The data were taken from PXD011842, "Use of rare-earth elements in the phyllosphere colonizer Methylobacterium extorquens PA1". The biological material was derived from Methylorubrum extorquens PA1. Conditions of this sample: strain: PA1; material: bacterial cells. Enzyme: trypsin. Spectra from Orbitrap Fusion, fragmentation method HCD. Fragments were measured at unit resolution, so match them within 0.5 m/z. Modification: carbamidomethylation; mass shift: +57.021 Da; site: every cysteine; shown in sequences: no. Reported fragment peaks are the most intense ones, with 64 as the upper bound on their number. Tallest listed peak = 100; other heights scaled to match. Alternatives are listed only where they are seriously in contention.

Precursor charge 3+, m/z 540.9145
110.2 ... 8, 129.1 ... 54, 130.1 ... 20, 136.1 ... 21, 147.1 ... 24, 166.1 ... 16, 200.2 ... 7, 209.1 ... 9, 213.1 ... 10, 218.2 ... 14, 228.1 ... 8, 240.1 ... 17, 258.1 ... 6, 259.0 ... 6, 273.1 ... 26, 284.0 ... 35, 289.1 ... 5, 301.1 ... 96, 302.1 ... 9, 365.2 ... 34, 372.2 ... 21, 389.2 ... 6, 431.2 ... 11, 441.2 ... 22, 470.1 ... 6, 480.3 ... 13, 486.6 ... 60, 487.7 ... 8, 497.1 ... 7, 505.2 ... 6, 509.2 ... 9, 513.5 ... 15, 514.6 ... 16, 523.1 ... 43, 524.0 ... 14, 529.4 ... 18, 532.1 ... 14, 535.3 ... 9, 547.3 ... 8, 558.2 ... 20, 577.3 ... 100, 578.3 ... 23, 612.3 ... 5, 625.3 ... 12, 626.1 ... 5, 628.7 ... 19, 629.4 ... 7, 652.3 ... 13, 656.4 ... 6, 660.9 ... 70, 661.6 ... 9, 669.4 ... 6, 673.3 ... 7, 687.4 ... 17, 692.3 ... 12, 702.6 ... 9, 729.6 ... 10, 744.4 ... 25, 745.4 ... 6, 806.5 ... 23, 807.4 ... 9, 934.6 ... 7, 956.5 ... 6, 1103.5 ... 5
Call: YHAGEEKNDPDFAK
ID confidence: 99%
Alternative assignments: none in contention
Precursor error: +0.0 ppm; Explained intensity: 68%; Protein: Phosphoglycerate kinase (pgk, A9W5A7); Residues: 121-134; Neutral mass: 1619.722 Da; Order not shown by the fragments: G4-E5
Peaks accounted for:
immonium H 110.2
y(1)-H2O 129.1
immonium Y 136.1
y(1) 147.1
y(2)-H2O 200.2
y(2) 218.2
a(2) 273.1
b(2) 301.1
y(3) 365.2
b(3) 372.2
y(12)^3+ 441.2
y(4) 480.3
y(13)^3+ 486.6
b(9)^2+ 523.1
precursor-H2O^3+ 535.3
b(5) 558.2
y(5) 577.3
y(5) M+1 578.3
y(11)^2+ 625.3
b(11)^2+ 628.7
y(12)^2+ 660.9
b(6)-H2O 669.4
b(6) 687.4
y(6) 692.3
b(12)^2+ 702.6
y(13)^2+ 729.6
y(7) 806.5
y(7) M+1 807.4
y(8) 934.6